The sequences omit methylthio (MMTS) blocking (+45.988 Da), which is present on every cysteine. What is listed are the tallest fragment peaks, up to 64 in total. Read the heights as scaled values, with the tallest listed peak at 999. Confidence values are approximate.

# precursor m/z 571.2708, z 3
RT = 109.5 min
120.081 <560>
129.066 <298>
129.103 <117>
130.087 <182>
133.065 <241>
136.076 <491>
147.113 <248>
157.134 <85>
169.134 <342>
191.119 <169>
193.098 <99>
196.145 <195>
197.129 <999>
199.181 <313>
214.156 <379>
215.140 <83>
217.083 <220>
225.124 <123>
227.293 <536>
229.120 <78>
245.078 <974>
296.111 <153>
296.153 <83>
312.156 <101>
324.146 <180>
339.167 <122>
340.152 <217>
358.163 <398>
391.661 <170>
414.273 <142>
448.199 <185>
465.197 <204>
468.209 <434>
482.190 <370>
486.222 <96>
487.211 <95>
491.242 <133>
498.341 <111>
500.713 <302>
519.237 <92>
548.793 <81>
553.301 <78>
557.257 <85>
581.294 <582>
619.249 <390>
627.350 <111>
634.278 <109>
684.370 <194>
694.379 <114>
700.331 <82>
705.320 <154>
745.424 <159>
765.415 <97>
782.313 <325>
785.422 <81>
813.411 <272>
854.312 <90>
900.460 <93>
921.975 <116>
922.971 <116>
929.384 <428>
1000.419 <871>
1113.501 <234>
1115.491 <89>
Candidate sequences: {"QIDELIAFYHWCK": 0.99}
Modifications: only the fixed ones; Molecular formula: C80H114N18O20S2; Precursor error: +0.4 ppm; Matched intensity: 64%; Bond coverage: 9 of 12; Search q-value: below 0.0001
Ions assigned:
imm. F 120.081
y1-H2O+ 129.103
y1-NH3+ 130.087
imm. Y 136.076
y1+ 147.113
a2+ 214.156
DE-CO internal 217.083
b2-NH3+ 225.124
ID internal 229.120
DE internal 245.078
y2+ 296.111
HW-CO internal 296.153
HW internal 324.146
b3-H2O+ 339.167
b3-NH3+ 340.152
IDE internal 358.163
y5++ 391.661
FYH internal 448.199
y6++ 465.197
b4-H2O+ 468.209
y3+ 482.190
b4+ 486.222
YHW internal 487.211
y7++ 500.713
AFYH internal 519.237
y8++ 557.257
b5-H2O+ 581.294
y4+ 619.249
FYHW internal 634.278
b6-H2O+ 694.379
b7-H2O+ 765.415
y5+ 782.313
y6+ 929.384
y7+ 1000.419
y8+ 1113.501

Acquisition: Sample: Arabidopsis thaliana. Sample details: strain: Col-0; material: seedlings, 7-day-old; extract: streptavidin pull-down of biotinylated proteins, on-bead trypsin digest. Protein cleavage by trypsin. These are HCD spectra acquired on Orbitrap Exploris 480.